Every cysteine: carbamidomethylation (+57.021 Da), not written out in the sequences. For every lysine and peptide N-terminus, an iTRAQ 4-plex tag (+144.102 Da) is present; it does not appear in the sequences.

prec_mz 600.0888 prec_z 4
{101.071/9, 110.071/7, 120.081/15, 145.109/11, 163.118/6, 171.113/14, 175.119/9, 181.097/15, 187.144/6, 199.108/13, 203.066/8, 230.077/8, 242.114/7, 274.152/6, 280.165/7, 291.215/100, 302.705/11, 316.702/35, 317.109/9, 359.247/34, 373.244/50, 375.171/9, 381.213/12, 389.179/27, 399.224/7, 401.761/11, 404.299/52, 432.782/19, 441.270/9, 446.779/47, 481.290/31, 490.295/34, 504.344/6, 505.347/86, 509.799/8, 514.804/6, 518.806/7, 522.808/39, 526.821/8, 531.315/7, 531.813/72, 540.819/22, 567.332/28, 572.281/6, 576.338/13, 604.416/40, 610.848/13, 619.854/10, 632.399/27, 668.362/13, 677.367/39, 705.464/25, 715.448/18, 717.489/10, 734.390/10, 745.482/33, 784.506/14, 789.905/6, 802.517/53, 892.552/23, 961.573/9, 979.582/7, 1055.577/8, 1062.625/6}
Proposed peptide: KSQIFSTASDNQPTVTIK, firm
Mods: only the fixed ones
Formula: C97[13C]9H177N26[15N]3O33
Monoisotopic mass: 2396.3277 Da
Backbone bonds with an ion: 16 of 17
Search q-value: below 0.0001
Residues whose order the peaks leave open: K1-S2
Fragment assignments:
m/z 291.215: y1
m/z 404.299: y2
m/z 505.347: y3
m/z 604.416: y4
m/z 705.464: y5
m/z 802.517: y6
m/z 401.761: y6²⁺
m/z 522.808: y8²⁺
m/z 504.344: b2
m/z 632.399: b3
m/z 316.702: b3²⁺
m/z 745.482: b4
m/z 373.244: b4²⁺
m/z 892.552: b5
m/z 446.779: b5²⁺
m/z 979.582: b6
m/z 490.295: b6²⁺
m/z 540.819: b7²⁺
m/z 576.338: b8²⁺
m/z 619.854: b9²⁺
m/z 677.367: b10²⁺
m/z 734.390: b11²⁺
m/z 784.506: y6-H2O
m/z 961.573: b6-H2O
m/z 481.290: b6-H2O²⁺
m/z 1062.625: b7-H2O
m/z 531.813: b7-H2O²⁺
m/z 567.332: b8-H2O²⁺
m/z 610.848: b9-H2O²⁺
m/z 668.362: b10-H2O²⁺
m/z 789.905: b12-NH3²⁺
m/z 717.489: a4
m/z 171.113: internal-PT-CO
m/z 181.097: internal-PT-H2O
m/z 199.108: internal-PT
m/z 203.066: internal-SD
m/z 230.077: internal-DN
m/z 317.109: internal-SDN
m/z 399.224: internal-PTVT
m/z 101.071: imm(Q)
m/z 120.081: imm(F)
m/z 145.109: intact tag

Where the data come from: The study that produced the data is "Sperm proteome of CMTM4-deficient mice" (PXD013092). Organism(s): Mus musculus. Recorded for this sample: material: sperm; itraq mix: Cmtm4 knockout and wild type. The protein sample was treated with trypsin for digestion. Acquisition instrument: Q Exactive.